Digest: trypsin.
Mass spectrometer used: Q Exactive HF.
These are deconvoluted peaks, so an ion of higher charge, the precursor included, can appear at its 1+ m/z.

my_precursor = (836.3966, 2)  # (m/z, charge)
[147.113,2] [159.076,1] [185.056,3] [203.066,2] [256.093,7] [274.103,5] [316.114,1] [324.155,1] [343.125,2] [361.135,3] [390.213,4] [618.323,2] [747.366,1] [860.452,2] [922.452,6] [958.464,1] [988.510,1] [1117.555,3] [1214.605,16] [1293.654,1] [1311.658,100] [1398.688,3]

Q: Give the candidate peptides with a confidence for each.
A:
1) DSASPPEQLELDGWK, 0.99

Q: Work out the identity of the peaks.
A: 147.113 -> y1, 159.076 -> internal SA, 185.056 -> b2-H2O, 203.066 -> b2, 256.093 -> b3-H2O, 274.103 -> b3, 324.155 -> internal PPE, 343.125 -> b4-H2O, 361.135 -> b4, 390.213 -> y3, 618.323 -> y5, 747.366 -> y6, 860.452 -> y7, 988.510 -> y8, 1117.555 -> y9, 1214.605 -> y10, 1293.654 -> y11-H2O, 1311.658 -> y11, 1398.688 -> y12

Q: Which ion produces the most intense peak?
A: m/z 1311.658 corresponds to y11, i.e. the last 11 residues (PPEQLELDGWK), charge 1+.

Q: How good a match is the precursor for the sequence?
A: Calculated m/z: 836.3967; error: -0.1 ppm.